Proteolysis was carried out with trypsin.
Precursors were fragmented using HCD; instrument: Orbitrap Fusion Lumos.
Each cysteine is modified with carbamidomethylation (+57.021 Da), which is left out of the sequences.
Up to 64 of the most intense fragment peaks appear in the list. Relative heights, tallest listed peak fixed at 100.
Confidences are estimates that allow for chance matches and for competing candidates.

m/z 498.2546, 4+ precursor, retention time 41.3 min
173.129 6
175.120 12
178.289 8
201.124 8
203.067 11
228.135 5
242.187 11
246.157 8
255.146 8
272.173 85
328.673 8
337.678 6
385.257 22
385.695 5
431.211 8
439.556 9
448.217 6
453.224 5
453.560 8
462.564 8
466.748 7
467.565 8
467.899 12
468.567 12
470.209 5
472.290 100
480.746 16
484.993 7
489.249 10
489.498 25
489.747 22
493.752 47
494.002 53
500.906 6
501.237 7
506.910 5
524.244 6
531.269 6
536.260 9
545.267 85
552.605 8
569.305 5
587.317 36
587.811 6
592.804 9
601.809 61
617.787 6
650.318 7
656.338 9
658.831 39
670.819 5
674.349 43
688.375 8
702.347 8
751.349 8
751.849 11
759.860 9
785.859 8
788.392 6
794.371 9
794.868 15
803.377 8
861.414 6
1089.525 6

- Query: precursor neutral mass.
  The m/z less the proton mass (1.00728), all multiplied by 4, is 1988.989 Da.

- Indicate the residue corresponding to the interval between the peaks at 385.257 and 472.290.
  Difference 87.033, in line with serine (S) (residue mass 87.032).

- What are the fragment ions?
  y1 at 175.120, y2 at 272.173, y3 at 385.257, y4 at 472.290, y5 at 587.317, y6 at 674.349, y6(2+) at 337.678, y7 at 788.392, b7 at 861.414, b7(2+) at 431.211, b8(2+) at 480.746, b9 at 1089.525, b9(2+) at 545.267, b10(2+) at 601.809, b11(2+) at 658.831, b11(3+) at 439.556, b12(2+) at 702.347, b12(3+) at 468.567, b13(2+) at 759.860, b13(3+) at 506.910, b14(2+) at 803.377, y2-NH3 at 255.146, y4-NH3(2+) at 228.135, y5-H2O at 569.305, y6-H2O at 656.338, y6-H2O(2+) at 328.673, y7-H2O(2+) at 385.695, b9-H2O(2+) at 536.260, b10-H2O(2+) at 592.804, b11-NH3(2+) at 650.318, b13-NH3(2+) at 751.349, b14-H2O(2+) at 794.371, b14-NH3(2+) at 794.868, prec-H2O(4+) at 493.752, prec-NH3(4+) at 494.002, int(TV-CO) at 173.129, int(TV) at 201.124, int(SD) at 203.067, b13-NH3(2+) M+1 at 751.849

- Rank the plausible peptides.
  KHNGHWTVELNSDSIPR
Confidence in the match: 0.99